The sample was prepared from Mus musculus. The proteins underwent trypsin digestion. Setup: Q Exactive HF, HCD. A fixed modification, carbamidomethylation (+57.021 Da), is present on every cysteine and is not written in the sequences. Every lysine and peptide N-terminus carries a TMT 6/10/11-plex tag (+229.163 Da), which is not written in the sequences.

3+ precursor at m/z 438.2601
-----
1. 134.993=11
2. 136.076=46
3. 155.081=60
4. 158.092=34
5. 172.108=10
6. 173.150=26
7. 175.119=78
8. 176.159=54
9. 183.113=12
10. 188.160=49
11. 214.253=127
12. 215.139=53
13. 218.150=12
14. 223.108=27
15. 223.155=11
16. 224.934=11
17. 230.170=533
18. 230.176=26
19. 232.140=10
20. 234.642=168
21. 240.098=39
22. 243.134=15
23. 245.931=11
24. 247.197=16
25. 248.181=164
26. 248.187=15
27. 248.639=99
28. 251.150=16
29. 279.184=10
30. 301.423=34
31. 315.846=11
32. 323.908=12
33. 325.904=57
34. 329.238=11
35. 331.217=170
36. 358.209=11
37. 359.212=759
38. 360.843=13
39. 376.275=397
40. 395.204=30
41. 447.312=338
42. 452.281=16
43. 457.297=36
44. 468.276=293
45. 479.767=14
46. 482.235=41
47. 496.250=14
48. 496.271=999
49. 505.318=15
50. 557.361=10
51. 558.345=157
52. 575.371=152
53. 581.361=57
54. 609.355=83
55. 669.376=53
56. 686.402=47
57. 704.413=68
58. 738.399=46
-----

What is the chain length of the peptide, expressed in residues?
The peptide has 7 residues.

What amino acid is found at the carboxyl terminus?
Lysine (K)

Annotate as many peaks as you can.
376.275 [y(1)+], 447.312 [y(2)+], 575.371 [y(3)+], 704.413 [y(4)+], 359.212 [b(1)+], 496.271 [b(2)+], 248.639 [b(2)++], 609.355 [b(3)+], 738.399 [b(4)+], 557.361 [y(3)-H2O+], 558.345 [y(3)-NH3+], 686.402 [y(4)-H2O+], 331.217 [a(1)+], 468.276 [a(2)+], 581.361 [a(3)+], 215.139 [int LE-CO], 223.155 [int HL-CO], 243.134 [int LE], 251.150 [int HL], 230.170 [cleaved tag]

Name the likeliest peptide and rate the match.
EHLEQAK
Certainty: secure
Also possible: nothing close